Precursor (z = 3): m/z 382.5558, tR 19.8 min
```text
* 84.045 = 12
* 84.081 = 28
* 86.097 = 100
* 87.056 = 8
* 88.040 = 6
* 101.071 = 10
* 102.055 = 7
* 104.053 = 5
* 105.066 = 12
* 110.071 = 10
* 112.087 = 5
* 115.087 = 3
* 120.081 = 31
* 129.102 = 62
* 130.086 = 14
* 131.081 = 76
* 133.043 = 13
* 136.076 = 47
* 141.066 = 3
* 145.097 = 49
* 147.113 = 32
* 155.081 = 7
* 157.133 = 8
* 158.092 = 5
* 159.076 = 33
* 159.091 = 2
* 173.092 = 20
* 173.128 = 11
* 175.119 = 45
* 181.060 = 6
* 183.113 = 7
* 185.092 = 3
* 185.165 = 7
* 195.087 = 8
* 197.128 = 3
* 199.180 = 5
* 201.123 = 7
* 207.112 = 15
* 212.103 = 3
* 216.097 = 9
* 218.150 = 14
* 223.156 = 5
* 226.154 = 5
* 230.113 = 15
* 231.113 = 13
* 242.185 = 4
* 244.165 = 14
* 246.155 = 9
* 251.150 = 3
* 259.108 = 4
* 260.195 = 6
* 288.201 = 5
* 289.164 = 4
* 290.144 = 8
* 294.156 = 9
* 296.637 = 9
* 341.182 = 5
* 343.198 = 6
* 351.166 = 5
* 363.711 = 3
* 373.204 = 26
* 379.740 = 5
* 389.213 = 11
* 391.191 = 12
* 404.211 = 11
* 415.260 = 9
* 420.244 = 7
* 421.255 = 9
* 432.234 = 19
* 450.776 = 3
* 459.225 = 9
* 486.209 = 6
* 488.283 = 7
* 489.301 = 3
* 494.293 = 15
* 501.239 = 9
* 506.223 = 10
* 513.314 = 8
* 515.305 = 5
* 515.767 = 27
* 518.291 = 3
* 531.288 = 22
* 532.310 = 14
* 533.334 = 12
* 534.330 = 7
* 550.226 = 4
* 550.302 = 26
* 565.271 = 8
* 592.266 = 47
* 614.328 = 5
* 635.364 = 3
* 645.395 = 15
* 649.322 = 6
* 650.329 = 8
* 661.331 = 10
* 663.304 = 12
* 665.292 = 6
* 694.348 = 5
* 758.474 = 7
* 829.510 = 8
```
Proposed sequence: SASAALIKGEAK (confidence 0.99)
Molecular formula: C49H88N14O17
Monoisotopic mass: 1144.6452 Da
Explained intensity: 38%
Bonds covered: 9 of 11
Peaks accounted for: y1+ +K at 147.113, y2+ +A at 218.150, y4+ +GE at 404.211, y5+ +K at 532.310, y6+ +I at 645.395, y7+ +L at 758.474, y7++ at 379.740, y8+ +A at 829.510, y8++ at 415.260, y9++ +A at 450.776, y10++ +S at 494.293, b2+ +SA at 159.076, y1-H2O+ at 129.102, y1-NH3+ at 130.086, y2-NH3+ at 201.123, b2-H2O+ at 141.066, a2+ at 131.081, internal-ASA-H2O at 212.103, internal-ASA at 230.113, internal-SAAL at 343.198, Imm-E-H2O at 84.045, Imm-K-NH3 at 84.081, Imm-L/I at 86.097, Imm-E at 102.055

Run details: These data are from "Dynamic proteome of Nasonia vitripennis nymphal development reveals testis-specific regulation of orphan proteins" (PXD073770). Taxonomy: Nasonia vitripennis. The peptides come from proteins digested with trypsin. Mass spectrometer: Q Exactive HF.